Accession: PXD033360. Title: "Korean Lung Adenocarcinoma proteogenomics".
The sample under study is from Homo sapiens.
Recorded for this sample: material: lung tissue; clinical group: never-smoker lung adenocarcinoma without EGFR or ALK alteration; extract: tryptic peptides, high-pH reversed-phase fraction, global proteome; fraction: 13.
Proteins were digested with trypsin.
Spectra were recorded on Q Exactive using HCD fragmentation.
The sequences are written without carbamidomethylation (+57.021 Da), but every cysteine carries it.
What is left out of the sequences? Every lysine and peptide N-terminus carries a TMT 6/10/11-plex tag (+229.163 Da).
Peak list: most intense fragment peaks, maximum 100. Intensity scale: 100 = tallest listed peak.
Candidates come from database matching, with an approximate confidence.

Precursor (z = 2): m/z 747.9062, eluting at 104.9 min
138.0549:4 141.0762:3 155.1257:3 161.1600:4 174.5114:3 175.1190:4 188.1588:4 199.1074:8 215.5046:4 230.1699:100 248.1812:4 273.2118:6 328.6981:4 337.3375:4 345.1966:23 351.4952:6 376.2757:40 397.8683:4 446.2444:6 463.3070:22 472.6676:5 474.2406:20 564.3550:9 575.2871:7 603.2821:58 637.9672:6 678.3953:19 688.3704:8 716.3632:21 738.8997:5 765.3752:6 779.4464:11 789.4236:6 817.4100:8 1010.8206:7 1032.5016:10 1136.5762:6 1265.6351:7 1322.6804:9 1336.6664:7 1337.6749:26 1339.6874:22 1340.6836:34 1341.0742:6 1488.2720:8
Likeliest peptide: DEELTNTSK
ID confidence: 99%
Alternative assignments: none
Calculated mass: 1493.7979 Da; Precursor error: -0.0 ppm; Backbone bonds with an ion: 8 of 8; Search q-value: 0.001; Organism: Homo sapiens; Measured neutral mass: 1493.798 Da; Termini: one end was not made by the enzyme; Order not shown by the fragments: none
Peak identities:
whole tag	230.1699
b1	345.1966
y1	376.2757
a2	446.2444
y2	463.3070
b2	474.2406
y3	564.3550
a3	575.2871
b3	603.2821
y4	678.3953
a4	688.3704
b4	716.3632
precursor-H2O 2+	738.8997
y5	779.4464
a5	789.4236
b5	817.4100
b7	1032.5016